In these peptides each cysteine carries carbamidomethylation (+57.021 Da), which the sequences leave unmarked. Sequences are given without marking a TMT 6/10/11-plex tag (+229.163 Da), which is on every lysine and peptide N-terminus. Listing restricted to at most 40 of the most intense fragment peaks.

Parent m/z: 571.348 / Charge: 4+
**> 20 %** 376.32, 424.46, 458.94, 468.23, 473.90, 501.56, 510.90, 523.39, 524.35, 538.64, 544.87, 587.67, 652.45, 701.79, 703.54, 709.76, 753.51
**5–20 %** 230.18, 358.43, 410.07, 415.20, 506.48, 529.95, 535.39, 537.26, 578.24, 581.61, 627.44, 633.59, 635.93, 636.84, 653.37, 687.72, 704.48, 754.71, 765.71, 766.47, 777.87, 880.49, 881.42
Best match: KKQPTMQTEFK (confidence 0.99)
Modifications: only the fixed ones; Molecular formula: C92[13C]16H180N20[15N]4O26S; Monoisotopic mass: 2281.3639 Da; Intensity explained: 50%; Backbone bonds with an ion: 6 of 10; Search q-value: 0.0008; Source protein: Transcription elongation factor 1 homolog (PECAL_3P15230, A0A8J2WXL7); Species: Pelagomonas calceolata; Observed mass: 2281.363 Da
Marked peaks: 376.32 is y1, 424.46 is b5+++, 468.23 is b6+++, 510.90 is b7+++, 523.39 is y2, 524.35 is y2 iso1, 587.67 is b9+++ or b1, 635.93 is b5++, 652.45 is y3, 653.37 is y3 iso1, 701.79 is b6++, 753.51 is y4, 754.71 is y4 iso1, 765.71 is b7++, 880.49 is b9++, 881.42 is y5

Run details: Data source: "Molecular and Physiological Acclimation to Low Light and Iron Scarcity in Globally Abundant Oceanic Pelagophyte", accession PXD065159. Organism of origin: Pelagomonas calceolata. Cell pellets lysed, proteins reduced, alkylated, trypsin digested, C18 desalted, TMT10plex labelled with pooled reference channels, five sets fractionated by high-pH C18 and analysed on an LTQ Orbitrap Velos. Digestion enzyme: trypsin. How were the spectra acquired? On LTQ Orbitrap Velos, using CID. Fragment tolerance: 0.5 m/z.